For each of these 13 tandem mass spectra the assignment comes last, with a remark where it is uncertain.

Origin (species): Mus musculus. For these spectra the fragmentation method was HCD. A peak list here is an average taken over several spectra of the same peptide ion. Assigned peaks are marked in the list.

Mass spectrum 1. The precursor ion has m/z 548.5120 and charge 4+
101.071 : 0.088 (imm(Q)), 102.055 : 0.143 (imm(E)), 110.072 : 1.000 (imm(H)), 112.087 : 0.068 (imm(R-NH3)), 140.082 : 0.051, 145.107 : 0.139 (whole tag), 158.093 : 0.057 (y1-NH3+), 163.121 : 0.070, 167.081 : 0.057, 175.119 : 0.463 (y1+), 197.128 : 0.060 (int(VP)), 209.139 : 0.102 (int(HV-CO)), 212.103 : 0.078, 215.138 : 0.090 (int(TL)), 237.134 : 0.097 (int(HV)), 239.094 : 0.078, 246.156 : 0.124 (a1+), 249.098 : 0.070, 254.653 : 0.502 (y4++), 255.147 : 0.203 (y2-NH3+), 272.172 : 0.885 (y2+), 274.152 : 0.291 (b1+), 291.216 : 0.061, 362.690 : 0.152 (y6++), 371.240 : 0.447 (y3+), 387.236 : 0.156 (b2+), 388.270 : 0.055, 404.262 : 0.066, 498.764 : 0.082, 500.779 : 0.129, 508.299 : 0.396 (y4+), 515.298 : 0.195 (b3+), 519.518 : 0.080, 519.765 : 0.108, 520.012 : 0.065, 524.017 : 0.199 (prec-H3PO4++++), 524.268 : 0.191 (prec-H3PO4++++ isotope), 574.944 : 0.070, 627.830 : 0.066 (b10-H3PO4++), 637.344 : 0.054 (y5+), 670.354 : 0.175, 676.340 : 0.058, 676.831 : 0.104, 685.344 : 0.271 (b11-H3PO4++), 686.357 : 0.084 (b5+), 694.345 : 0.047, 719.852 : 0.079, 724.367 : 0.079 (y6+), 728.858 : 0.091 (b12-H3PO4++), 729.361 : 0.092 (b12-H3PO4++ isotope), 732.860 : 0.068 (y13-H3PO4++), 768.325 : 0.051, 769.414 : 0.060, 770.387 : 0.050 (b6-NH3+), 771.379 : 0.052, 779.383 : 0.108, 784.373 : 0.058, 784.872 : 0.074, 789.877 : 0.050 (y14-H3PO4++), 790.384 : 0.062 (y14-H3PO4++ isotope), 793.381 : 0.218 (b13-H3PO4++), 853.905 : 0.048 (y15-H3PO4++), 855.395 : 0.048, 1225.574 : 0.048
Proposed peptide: (itraq4)-EIQNGTLRES(ph)DSEHVPR
ID confidence: 0.75
Not ruled out: (itraq4)-EIQNGT(ph)LRESDSEHVPR (confidence 0.20)
The doubt is over which residue is modified.

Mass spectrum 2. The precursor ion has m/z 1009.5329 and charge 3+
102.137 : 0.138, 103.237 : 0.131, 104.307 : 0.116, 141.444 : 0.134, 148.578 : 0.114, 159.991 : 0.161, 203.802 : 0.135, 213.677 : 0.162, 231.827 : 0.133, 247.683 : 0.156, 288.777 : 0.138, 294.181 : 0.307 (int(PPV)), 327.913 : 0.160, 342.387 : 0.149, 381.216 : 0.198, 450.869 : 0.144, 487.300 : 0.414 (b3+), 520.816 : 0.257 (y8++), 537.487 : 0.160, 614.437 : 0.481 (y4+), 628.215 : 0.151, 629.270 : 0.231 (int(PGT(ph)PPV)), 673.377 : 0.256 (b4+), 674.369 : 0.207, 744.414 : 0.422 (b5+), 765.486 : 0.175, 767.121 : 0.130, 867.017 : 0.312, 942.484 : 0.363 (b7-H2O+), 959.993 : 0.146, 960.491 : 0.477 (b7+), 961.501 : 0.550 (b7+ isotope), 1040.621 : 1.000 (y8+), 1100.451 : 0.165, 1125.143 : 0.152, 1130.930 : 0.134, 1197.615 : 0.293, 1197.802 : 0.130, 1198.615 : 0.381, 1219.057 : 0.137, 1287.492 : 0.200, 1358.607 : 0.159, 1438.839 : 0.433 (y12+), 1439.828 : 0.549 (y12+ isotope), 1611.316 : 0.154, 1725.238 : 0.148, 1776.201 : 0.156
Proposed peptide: (itraq4)-TQLWASEPGT(ph)PPVPTSLPSQNPILK(itraq4)
ID confidence: 0.85
Monoisotopic mass: 3025.5769 Da; Bond coverage: 7 of 24

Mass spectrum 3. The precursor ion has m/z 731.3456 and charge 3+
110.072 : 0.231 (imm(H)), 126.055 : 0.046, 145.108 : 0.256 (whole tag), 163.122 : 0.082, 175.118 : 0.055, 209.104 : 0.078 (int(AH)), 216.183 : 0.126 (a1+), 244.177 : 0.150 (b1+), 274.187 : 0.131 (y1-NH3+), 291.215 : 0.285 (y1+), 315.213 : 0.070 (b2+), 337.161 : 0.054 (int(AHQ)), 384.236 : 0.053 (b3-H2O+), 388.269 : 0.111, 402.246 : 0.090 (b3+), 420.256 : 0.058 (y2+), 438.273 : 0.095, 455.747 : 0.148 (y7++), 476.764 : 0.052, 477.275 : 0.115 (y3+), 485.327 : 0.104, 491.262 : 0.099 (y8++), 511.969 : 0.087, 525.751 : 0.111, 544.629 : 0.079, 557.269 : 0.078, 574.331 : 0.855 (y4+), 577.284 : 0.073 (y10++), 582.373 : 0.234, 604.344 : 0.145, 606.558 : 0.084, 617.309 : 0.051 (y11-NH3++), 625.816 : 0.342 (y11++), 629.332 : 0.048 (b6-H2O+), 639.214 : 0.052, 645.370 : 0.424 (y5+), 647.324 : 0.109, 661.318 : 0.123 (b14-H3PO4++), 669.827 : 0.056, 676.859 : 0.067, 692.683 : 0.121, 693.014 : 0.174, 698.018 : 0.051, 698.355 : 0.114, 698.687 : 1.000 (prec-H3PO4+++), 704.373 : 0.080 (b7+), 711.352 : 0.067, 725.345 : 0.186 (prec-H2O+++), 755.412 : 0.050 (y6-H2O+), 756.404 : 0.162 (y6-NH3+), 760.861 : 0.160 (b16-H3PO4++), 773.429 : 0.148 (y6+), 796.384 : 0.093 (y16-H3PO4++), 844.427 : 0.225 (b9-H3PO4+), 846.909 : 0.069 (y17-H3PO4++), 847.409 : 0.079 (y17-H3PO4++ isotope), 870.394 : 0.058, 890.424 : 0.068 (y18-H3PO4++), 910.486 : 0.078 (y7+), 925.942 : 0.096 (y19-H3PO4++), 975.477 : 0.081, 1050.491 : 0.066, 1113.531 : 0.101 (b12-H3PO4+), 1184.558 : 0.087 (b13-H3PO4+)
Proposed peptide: (itraq4)-VASTGSGAS(ph)PGDAHQAPGEK(itraq4)
ID confidence: 0.95
Monoisotopic mass: 2191.0150 Da; Bond coverage: 14 of 19

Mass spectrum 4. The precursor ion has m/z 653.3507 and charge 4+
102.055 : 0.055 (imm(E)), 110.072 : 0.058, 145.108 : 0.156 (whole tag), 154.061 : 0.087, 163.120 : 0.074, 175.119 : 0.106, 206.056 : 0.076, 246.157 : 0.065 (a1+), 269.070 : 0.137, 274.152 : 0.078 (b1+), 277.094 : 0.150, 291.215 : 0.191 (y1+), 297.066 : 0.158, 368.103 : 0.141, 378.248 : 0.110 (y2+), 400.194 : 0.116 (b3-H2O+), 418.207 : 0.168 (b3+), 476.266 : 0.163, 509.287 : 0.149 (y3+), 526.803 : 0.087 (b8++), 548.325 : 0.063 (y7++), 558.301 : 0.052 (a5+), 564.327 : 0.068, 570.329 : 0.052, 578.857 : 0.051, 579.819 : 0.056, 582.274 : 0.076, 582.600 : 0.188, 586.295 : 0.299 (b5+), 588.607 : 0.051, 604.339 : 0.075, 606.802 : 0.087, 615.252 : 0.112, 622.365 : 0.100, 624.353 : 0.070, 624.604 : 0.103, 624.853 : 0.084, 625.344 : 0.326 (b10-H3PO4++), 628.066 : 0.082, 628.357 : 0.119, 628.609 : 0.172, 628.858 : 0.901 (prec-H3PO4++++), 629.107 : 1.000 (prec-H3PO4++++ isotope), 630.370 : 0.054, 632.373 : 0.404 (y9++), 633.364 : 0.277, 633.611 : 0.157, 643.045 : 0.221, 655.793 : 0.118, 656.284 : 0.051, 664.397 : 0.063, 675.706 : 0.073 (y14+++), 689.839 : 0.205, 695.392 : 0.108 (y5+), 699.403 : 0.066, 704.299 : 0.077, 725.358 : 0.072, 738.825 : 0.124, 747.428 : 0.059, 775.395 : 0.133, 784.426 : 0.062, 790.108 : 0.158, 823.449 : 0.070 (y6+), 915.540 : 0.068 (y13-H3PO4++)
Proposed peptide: (itraq4)-EGSPAPPK(itraq4)QS(ph)PAK(itraq4)QSVMSK(itraq4)
ID confidence: 0.99
Monoisotopic mass: 2609.3735 Da; Bond coverage: 11 of 18

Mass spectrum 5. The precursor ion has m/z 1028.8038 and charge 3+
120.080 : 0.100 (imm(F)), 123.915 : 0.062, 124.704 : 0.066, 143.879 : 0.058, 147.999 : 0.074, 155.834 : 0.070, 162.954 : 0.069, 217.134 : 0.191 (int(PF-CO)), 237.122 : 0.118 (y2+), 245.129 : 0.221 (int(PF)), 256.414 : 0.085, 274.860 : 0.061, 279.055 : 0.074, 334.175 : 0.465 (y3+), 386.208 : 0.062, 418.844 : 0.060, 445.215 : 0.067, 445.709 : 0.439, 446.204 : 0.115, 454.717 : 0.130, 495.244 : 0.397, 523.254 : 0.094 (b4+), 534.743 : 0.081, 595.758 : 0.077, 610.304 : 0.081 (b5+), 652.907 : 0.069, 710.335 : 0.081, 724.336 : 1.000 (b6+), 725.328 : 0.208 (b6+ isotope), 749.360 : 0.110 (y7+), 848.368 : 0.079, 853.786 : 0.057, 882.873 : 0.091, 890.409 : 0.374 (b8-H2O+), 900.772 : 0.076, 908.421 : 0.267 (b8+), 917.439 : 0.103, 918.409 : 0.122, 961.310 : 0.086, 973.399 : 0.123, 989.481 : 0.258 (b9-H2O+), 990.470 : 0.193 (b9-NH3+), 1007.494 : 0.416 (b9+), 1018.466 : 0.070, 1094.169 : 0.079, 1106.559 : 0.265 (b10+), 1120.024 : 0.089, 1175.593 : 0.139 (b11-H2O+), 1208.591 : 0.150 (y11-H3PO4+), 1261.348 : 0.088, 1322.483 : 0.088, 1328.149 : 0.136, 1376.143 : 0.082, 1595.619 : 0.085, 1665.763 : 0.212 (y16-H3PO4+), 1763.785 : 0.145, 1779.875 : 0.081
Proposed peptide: (itraq4)-GFSSSNPSVVSQPASSDPHRS(ph)PFGNPFA
ID confidence: 0.85
Monoisotopic mass: 3083.3896 Da; Bond coverage: 9 of 27

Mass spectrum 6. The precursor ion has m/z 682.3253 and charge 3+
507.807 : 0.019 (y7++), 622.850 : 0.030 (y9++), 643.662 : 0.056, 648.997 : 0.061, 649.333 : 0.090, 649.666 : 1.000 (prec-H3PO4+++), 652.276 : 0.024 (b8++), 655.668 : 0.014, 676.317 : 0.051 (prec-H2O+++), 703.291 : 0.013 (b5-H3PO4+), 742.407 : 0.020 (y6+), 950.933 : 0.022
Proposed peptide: (itraq4)-NTC(cam)NS(ph)TEK(itraq4)PEELVR
ID confidence: 0.40
Not ruled out: (itraq4)-NT(ph)C(cam)NSTEK(itraq4)PEELVR (confidence 0.15)
The doubt is over which residue is modified.

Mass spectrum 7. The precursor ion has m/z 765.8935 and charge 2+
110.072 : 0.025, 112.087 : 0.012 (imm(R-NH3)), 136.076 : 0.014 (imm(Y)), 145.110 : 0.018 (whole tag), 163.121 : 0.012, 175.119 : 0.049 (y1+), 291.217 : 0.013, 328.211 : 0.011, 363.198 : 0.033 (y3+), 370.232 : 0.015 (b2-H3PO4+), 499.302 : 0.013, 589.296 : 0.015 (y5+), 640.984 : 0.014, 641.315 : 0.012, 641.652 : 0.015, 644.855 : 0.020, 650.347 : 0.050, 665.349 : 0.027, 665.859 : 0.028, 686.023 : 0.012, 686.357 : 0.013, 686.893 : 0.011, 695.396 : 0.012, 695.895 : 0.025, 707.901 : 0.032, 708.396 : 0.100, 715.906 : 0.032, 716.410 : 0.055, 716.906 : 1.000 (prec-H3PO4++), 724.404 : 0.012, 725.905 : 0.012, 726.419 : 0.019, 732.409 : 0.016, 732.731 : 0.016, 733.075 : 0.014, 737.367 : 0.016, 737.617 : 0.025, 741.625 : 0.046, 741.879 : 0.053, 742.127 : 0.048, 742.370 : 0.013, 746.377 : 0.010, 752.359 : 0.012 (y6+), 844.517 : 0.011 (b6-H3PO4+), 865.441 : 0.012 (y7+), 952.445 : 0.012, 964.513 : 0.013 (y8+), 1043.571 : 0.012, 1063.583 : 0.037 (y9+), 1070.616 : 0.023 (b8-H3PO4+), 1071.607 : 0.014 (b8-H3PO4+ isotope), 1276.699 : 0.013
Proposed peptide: (itraq4)-S(ph)RVVLYPETSR
ID confidence: 0.99
Monoisotopic mass: 1529.7725 Da; Bond coverage: 7 of 10

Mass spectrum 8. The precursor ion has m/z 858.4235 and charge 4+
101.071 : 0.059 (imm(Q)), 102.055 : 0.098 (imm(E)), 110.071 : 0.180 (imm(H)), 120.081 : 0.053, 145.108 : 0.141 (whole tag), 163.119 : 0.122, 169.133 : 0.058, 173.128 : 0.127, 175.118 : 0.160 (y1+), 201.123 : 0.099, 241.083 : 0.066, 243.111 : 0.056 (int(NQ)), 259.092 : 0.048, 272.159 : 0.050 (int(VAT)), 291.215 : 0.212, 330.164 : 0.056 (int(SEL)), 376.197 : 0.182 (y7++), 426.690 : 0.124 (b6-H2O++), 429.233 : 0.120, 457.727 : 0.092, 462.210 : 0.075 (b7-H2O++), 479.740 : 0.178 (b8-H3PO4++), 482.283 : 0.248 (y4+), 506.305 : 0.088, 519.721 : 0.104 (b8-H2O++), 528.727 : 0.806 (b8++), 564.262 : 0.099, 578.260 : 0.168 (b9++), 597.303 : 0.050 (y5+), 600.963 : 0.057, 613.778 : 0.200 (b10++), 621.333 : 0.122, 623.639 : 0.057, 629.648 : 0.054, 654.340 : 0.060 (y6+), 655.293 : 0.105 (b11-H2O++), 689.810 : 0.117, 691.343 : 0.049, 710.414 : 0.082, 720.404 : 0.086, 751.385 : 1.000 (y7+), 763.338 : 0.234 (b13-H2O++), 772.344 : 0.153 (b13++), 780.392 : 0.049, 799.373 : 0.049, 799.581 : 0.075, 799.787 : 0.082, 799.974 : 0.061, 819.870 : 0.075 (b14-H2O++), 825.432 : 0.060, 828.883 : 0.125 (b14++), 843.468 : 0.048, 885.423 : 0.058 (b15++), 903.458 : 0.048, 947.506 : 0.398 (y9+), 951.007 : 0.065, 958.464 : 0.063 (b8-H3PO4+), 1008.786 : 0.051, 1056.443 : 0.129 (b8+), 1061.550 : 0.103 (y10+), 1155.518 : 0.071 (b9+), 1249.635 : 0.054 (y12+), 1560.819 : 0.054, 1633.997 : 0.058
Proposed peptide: (itraq4)-RTS(ph)AETADVATSELLVNQASTNPVPGDGLHR
ID confidence: 0.45
Not ruled out: (itraq4)-RTSAET(ph)ADVATSELLVNQASTNPVPGDGLHR (confidence 0.35); (itraq4)-RT(ph)SAETADVATSELLVNQASTNPVPGDGLHR (confidence 0.15)
The doubt is over which residue is modified.

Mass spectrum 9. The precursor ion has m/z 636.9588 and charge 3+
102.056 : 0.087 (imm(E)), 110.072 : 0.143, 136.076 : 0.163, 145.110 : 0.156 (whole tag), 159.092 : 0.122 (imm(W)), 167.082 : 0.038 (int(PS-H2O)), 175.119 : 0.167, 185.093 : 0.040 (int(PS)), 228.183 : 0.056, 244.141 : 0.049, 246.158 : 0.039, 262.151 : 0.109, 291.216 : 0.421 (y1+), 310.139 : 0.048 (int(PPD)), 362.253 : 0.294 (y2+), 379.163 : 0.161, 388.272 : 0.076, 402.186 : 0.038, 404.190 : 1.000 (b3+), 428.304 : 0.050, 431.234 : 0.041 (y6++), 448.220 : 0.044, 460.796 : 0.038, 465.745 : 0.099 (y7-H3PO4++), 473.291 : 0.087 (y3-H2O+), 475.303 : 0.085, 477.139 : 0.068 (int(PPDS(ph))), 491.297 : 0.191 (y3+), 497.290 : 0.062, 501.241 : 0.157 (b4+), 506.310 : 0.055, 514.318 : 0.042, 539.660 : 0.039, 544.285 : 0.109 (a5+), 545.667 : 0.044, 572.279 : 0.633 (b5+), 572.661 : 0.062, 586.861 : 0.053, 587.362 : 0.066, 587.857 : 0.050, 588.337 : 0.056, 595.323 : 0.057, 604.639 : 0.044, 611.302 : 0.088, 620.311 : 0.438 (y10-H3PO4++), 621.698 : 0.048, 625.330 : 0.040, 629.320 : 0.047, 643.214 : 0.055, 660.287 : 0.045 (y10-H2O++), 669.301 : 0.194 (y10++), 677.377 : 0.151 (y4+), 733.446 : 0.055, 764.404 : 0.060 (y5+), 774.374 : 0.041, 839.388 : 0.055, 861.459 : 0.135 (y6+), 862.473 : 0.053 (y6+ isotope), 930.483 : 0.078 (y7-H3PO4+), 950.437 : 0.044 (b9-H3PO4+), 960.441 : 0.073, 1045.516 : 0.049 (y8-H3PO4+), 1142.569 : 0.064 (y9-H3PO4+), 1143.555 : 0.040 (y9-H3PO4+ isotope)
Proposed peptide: (itraq4)-SGDPAPPDS(ph)PSWEAK(itraq4)
ID confidence: 0.99
Monoisotopic mass: 1907.8546 Da; Bond coverage: 9 of 14

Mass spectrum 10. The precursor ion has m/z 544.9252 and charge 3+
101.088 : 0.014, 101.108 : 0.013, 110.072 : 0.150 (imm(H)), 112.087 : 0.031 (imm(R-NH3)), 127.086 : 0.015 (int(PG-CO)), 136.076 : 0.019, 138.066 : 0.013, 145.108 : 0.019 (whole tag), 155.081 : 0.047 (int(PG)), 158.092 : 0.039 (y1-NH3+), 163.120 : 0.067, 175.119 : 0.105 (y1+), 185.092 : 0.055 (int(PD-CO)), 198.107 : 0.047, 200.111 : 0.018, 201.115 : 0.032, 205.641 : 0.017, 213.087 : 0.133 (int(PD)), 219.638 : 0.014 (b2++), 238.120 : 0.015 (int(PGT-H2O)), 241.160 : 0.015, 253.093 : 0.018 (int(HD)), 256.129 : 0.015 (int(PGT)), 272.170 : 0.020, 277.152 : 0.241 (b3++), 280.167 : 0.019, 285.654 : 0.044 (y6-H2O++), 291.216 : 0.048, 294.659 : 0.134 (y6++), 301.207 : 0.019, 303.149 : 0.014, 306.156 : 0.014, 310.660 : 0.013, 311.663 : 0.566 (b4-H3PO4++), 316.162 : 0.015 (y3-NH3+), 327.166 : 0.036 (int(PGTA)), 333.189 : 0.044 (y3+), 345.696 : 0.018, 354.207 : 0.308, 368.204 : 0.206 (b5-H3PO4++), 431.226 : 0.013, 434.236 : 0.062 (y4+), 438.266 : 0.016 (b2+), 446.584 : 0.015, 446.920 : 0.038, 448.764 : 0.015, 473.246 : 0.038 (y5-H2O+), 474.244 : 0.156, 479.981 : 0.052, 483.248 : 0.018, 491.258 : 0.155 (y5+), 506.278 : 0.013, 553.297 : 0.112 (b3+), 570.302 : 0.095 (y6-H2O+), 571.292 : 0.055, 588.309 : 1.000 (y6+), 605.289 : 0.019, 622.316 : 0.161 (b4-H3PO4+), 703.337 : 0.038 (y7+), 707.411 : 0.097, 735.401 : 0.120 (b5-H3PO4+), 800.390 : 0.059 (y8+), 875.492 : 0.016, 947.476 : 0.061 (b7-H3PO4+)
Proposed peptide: (itraq4)-RHDS(ph)LPDPGTASR
ID confidence: 0.99
Monoisotopic mass: 1631.7539 Da; Bond coverage: 9 of 12

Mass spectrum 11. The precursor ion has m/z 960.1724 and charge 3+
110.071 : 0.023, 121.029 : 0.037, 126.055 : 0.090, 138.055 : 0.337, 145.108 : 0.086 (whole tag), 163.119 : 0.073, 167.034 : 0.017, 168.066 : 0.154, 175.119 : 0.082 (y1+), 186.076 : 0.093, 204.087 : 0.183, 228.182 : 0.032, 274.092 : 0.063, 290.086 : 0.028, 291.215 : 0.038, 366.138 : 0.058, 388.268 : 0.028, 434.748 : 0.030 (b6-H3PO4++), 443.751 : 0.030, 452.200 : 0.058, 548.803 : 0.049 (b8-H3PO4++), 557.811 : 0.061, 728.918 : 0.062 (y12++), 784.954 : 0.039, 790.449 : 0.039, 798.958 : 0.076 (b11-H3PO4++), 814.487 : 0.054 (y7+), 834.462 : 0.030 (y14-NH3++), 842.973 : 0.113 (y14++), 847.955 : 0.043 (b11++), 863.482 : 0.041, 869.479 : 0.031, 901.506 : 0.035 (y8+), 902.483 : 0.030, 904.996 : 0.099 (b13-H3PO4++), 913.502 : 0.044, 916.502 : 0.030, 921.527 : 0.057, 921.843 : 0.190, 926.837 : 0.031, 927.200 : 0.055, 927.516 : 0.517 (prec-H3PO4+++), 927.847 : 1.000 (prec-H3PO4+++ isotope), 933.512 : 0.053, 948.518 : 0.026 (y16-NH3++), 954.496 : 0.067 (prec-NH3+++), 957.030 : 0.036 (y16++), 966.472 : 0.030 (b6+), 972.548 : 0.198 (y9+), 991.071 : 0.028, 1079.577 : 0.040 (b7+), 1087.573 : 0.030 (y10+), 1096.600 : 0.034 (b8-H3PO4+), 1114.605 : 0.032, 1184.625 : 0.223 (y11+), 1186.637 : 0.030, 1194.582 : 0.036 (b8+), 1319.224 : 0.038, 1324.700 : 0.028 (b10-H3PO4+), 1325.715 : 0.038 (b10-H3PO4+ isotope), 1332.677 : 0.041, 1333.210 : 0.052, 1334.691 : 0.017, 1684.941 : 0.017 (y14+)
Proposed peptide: (itraq4)-RRVS(ph)QDLDVEK(itraq4)PDASPTSLQLR
ID confidence: 0.90
Monoisotopic mass: 2877.4953 Da; Bond coverage: 10 of 21

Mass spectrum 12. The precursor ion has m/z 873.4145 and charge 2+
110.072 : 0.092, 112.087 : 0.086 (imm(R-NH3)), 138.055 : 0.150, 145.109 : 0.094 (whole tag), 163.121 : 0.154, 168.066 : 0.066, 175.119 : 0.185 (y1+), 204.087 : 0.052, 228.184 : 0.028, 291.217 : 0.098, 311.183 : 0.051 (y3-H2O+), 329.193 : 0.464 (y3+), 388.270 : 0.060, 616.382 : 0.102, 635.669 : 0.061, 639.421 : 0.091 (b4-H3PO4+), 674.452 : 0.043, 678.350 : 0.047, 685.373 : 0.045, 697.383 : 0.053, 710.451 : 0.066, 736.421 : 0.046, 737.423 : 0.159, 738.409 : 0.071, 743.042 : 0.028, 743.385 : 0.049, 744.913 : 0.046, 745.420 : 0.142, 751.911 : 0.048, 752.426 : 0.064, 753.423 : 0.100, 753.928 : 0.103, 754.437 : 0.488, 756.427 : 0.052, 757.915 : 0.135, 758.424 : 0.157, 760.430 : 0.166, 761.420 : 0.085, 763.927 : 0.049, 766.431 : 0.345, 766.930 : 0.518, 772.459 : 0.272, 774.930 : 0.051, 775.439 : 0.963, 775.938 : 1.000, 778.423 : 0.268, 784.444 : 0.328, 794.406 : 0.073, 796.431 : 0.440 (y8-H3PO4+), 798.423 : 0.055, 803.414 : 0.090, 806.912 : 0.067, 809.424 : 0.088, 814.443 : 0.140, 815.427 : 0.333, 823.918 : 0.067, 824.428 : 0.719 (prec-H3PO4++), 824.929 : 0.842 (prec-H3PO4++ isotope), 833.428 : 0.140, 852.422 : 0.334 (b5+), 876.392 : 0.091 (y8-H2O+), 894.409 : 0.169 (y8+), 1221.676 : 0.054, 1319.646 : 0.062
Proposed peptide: (itraq4)-RRIS(ph)DPLTSS(ph)PGR
ID confidence: 0.85
Monoisotopic mass: 1744.8144 Da; Bond coverage: 3 of 12

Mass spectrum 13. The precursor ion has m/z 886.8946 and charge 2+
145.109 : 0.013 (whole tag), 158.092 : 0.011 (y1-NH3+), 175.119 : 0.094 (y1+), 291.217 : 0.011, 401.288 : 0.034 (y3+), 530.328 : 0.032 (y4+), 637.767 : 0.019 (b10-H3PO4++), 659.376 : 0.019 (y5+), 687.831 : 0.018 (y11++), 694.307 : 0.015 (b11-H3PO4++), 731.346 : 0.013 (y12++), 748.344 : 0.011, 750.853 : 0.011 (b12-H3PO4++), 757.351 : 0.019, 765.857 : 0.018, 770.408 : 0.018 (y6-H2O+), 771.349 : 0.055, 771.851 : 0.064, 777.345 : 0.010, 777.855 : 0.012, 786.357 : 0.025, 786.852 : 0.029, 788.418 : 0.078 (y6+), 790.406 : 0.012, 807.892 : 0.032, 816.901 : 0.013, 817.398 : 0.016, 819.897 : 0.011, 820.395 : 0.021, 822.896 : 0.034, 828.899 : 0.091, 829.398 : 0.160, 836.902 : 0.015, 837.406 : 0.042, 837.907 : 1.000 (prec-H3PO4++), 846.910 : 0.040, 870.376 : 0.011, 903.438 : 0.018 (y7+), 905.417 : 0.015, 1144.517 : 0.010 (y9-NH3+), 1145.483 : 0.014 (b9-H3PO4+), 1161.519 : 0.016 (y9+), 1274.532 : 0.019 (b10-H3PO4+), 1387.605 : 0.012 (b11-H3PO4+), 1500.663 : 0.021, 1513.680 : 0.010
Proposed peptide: (itraq4)-S(ph)SGREEDEEELLR
ID confidence: 0.70
Not ruled out: (itraq4)-SS(ph)GREEDEEELLR (confidence 0.30)
The doubt is over which residue is modified.